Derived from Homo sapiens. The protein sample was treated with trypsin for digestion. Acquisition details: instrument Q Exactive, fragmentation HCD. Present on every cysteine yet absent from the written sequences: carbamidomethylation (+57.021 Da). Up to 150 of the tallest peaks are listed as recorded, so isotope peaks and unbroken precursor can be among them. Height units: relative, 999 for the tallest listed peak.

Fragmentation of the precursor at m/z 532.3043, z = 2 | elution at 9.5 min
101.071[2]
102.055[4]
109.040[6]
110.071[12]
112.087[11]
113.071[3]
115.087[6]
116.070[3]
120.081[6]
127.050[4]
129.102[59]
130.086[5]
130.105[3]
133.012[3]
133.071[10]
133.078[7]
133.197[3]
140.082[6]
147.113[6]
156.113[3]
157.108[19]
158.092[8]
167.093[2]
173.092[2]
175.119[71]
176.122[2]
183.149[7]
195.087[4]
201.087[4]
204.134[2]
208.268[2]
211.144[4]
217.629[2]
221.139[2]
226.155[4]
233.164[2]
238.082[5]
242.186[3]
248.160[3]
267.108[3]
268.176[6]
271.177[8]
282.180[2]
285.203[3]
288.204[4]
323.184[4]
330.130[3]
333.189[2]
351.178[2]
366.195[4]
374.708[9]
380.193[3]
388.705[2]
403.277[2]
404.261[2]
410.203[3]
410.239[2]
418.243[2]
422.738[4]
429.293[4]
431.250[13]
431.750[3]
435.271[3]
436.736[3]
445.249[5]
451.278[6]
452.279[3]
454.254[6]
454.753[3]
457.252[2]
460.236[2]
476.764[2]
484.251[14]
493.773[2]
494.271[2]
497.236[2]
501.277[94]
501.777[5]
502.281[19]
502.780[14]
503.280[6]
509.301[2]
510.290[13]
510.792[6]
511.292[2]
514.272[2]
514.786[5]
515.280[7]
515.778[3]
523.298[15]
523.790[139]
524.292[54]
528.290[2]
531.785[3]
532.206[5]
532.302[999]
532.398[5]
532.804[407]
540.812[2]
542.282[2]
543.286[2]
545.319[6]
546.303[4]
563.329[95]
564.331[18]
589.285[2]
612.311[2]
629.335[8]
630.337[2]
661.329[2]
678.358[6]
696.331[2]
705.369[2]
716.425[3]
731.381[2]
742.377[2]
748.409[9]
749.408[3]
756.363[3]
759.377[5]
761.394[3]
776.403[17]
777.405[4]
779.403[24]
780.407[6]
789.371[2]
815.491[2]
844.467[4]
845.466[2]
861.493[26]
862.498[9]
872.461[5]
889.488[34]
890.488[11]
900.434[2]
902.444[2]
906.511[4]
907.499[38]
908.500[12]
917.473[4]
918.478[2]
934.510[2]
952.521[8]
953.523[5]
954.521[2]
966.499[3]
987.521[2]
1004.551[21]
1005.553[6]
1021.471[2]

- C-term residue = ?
  Arginine, symbol R.

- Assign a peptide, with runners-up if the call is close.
  RKTDQFLR, probability 99%

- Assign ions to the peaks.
  532.302 [precursor^2+], 532.804 [precursor^2+ isotope], 523.790 [precursor-NH3^2+], 563.329 [y4], 501.277 [b4], 175.119 [y1], 524.292 [precursor-NH3^2+ isotope], 907.499 [y7], 889.488 [b7], 861.493 [a7], 779.403 [y6], 157.108 [y1-H2O], 502.281 [b4 isotope], 564.331 [y4 isotope], 776.403 [b6], 523.298 [precursor-H2O^2+], 484.251 [b4-NH3], 908.500 [y7 isotope], 890.488 [b7 isotope], 112.087 [imm(R-NH3)], 748.409 [a6], 862.498 [a7 isotope], 158.092 [y1-NH3], 271.177 [y2-NH3], 629.335 [b5], 454.254 [y7^2+], 268.176 [b2-NH3], 120.081 [imm(F)], 780.407 [y6 isotope], 545.319 [y4-H2O], 678.358 [y5], 503.280 [b4 2nd isotope], 872.461 [b7-NH3], 445.249 [b7^2+], 759.377 [b6-NH3], 546.303 [y4-NH3], 777.405 [b6 isotope], 288.204 [y2], 435.271 [y3], 380.193 [b6-NH3^2+], 436.736 [b7-NH3^2+], 285.203 [b2], 454.753 [y7^2+ isotope], 749.408 [a6 isotope], 761.394 [y6-H2O], 388.705 [b6^2+], 612.311 [b5-NH3], 176.122 [y1 isotope], 661.329 [y5-NH3], 101.071 [imm(Q)], 630.337 [b5 isotope], 418.243 [y3-NH3]

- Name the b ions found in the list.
  b2, b4, b5, b6 and b7.

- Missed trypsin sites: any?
  2 (after R1 and K2).